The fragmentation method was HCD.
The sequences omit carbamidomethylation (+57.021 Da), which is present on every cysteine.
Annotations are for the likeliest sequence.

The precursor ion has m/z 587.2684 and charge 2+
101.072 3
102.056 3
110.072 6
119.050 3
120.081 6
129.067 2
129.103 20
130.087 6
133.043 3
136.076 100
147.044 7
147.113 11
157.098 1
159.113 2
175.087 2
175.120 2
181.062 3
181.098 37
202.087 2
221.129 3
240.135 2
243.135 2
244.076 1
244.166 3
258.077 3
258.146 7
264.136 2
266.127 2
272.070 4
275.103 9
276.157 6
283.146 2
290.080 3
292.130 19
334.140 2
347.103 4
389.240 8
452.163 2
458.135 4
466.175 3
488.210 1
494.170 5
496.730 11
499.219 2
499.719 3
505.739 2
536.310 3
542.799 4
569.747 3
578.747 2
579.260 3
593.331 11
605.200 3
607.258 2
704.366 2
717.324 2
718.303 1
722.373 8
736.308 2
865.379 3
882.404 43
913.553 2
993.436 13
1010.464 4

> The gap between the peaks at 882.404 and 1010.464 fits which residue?
gap=128.060; residue=glutamine (Q); residue mass=128.059

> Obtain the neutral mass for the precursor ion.
1172.522 Da, the result of (m/z minus 1.00728) times 2.

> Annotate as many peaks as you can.
mz,ion
147.113,y1
276.157,y2
389.240,y3
536.310,y4
593.331,y5
722.373,y6
882.404,y7
1010.464,y8
505.739,y8++
292.130,b2
452.163,b3
129.103,y1-H2O
130.087,y1-NH3
258.146,y2-H2O
704.366,y6-H2O
865.379,y7-NH3
993.436,y8-NH3
496.730,y8-H2O++
275.103,b2-NH3
264.136,a2
243.135,internal LE
272.070,internal CE-H2O
290.080,internal CE
334.140,internal EGF
347.103,internal CEG
494.170,internal CEGF
101.072,Q immonium
102.056,E immonium
120.081,F immonium
133.043,C(cam) immonium
136.076,Y immonium

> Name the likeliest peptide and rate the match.
YQCEGFLEK (prob. 99%)

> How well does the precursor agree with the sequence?
With a calculated m/z of 587.2659, the error comes to +4.3 ppm.

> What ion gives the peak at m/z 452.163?
What appears at m/z 452.163 is b3, namely the first 3 residues (YQC), charge 1+.